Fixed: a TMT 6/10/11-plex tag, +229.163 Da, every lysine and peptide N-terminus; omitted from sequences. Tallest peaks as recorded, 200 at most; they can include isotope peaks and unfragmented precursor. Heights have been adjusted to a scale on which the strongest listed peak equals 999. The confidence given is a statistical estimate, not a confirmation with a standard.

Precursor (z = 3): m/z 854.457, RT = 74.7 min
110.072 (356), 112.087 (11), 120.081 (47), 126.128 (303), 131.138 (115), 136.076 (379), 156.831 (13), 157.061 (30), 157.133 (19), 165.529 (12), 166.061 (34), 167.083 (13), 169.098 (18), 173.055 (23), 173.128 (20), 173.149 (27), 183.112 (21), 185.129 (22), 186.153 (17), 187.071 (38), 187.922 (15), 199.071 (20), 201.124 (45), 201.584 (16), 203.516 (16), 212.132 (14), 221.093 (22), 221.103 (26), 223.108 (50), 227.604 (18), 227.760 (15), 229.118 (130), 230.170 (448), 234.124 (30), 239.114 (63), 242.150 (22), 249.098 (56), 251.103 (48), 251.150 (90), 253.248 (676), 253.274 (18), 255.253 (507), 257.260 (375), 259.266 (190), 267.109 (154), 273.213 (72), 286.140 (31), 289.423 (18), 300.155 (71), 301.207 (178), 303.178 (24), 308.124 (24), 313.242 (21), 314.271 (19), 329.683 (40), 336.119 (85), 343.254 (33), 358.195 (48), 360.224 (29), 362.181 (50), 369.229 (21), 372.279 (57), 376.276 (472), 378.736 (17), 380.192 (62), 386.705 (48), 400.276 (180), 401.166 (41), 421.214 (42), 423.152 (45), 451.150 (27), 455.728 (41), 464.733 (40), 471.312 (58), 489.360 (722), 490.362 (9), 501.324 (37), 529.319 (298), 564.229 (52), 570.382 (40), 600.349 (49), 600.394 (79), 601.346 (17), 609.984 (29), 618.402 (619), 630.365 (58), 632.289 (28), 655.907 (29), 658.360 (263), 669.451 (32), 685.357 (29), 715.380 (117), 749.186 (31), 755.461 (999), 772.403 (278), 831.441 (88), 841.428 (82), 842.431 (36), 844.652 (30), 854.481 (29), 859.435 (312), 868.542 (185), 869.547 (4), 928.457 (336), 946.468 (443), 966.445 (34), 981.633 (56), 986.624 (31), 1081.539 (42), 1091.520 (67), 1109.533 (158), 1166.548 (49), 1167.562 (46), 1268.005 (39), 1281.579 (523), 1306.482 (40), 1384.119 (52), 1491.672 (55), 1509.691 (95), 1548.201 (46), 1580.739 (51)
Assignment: AVEEGGSSYGDIDALIHELK
Certainty: 0.99
Formula: C107[13C]8H183N25[15N]2O38; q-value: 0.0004; Measured neutral mass: 2560.349 Da
Assigned peaks: 755.461 (y4), 489.360 (y2), 618.402 (y3), 1281.579 (b11), 376.276 (y1), 230.170 (tag ion), 946.468 (b8), 136.076 (Imm-Y), 110.072 (Imm-H), 928.457 (b8-H2O), 859.435 (b7), 126.128 (reporter ion), 529.319 (b3), 772.403 (b6), 658.360 (b4), 868.542 (y5), 400.276 (b2), 301.207 (b1), 1109.533 (b9), 267.109 (internal HE), 229.118 (internal VE), 715.380 (b5), 131.138 (reporter ion), 1509.691 (b13), 251.150 (internal IH), 831.441 (a7), 336.119 (internal YGD), 841.428 (b7-H2O), 600.394 (y3-H2O), 273.213 (a1), 300.155 (internal IDA), 1091.520 (b9-H2O), 239.114 (internal HE-CO), 380.192 (internal IHE), 630.365 (a4), 372.279 (a2), 249.098 (internal HE-H2O), 981.633 (y6), 1491.672 (b13-H2O), 1580.739 (b14), 362.181 (internal IHE-H2O), 223.108 (internal SY-CO), 1166.548 (b10), 251.103 (internal SY), 201.124 (internal VE-CO), 423.152 (internal SYGD), 1081.539 (y18++), 401.166 (internal GDID), 187.071 (internal EG), 501.324 (a3), 842.431 (b7-H2O M+1), 286.140 (internal GDI), 308.124 (internal SYG), 173.055 (internal GD), 185.129 (internal AL), 221.093 (internal YG), 369.229 (y4-H2O++), 157.133 (internal AL-CO), 490.362 (y2 M+1), 869.547 (y5 M+1)

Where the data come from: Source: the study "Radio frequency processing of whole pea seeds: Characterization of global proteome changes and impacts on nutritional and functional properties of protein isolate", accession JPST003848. Species of origin: Lathyrus oleraceus subsp. oleraceus. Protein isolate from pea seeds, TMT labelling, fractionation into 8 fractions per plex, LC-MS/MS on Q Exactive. Sample details: material: seed protein isolate. The peptides result from digestion with trypsin. Tandem mass spectra were obtained on Q Exactive.